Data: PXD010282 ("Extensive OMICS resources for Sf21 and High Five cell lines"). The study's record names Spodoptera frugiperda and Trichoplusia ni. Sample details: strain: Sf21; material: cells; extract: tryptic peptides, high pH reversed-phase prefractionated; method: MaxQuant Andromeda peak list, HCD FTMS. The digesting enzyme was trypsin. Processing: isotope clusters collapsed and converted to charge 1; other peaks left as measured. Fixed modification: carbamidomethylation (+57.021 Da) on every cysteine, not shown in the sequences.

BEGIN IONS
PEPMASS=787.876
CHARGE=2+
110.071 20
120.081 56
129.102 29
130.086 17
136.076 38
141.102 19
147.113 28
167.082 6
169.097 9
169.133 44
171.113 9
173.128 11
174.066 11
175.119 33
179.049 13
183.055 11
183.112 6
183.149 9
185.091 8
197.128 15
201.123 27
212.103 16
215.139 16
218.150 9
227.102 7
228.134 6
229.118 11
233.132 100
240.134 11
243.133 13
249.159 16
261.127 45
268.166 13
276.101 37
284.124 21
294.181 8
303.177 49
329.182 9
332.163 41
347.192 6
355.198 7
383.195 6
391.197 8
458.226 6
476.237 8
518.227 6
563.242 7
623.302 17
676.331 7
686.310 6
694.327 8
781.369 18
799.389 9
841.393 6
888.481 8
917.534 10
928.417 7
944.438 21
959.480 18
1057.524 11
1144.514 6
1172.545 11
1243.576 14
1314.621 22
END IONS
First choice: M[Oxidation]IAADIYSAFEEAK [very high]
Share of listed intensity explained: 53%
Bond coverage: 11 of 13
Measured neutral mass: 1573.737 Da
Order not fixed by the main ion series: M1-I2, S8-A9
Peak assignments: F immonium (120.081); y1-18 (129.102); y1-17 (130.086); Y immonium (136.076); y1 (147.113); b2-64 (197.128); y2-17 (201.123); y2 (218.150); int. DI (229.118); a2 (233.132); b2 (261.127); b3-64 (268.166); y3-18 (329.182); b3 (332.163); y3 (347.192); y4-18 (458.226); y4 (476.237); b5 (518.227); y5 (623.302); y6-18 (676.331); y7 (781.369); y8 (944.438); y9 (1057.524); y10 (1172.545); y11 (1243.576); y12 (1314.621)